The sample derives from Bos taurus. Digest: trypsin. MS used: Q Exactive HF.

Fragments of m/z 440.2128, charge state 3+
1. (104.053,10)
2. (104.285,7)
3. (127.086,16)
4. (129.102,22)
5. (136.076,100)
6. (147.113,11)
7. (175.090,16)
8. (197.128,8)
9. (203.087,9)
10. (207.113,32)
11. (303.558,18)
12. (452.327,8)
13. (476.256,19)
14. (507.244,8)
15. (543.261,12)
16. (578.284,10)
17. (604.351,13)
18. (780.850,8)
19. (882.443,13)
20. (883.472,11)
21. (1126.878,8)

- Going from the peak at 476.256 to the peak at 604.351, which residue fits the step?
  Delta = 128.095; match: lysine (K) (residue mass 128.095).

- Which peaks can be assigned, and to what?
  476.256 y4, 604.351 y5, 882.443 y7, 507.244 y8^2, 578.284 y10^2, 207.113 a2, 104.053 M immonium, 136.076 Y immonium

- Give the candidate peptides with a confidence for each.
  YAAMYDKGPFR
Chance of being right: 99%

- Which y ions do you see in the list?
  y4, y5, y7, y8 and y10.